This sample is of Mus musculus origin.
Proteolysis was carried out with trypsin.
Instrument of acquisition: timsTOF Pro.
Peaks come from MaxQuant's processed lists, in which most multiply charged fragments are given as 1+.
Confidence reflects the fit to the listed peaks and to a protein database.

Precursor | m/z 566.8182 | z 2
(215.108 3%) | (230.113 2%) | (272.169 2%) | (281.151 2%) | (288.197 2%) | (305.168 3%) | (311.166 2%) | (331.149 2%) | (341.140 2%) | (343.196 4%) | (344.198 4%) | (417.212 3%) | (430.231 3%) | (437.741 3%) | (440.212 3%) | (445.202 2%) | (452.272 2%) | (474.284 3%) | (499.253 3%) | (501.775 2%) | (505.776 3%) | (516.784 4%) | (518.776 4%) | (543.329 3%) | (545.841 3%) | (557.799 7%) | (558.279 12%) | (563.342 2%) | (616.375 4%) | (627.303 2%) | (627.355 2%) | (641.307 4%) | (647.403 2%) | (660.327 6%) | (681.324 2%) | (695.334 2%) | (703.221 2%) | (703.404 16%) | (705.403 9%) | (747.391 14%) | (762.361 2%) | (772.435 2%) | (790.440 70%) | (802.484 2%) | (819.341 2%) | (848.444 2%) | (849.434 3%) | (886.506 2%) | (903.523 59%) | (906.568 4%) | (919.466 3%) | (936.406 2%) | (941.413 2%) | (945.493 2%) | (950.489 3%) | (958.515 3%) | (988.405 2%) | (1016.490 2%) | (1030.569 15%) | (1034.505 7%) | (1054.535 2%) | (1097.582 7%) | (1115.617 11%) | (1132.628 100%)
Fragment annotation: 230.113 b2 | 288.197 y2 | 343.196 b3 | 430.231 b4 | 452.272 y7^2+ | 499.253 b5-H2O | 616.375 y4 | 627.303 b6-H2O | 703.404 y5 | 772.435 y6-H2O | 790.440 y6 | 886.506 y7-NH3 | 903.523 y7 | 958.515 b8 | 1132.628 prec
First choice: TQLSSQK[+72.0211]LR, fair, 75%
Neutral mass: 1131.622 Da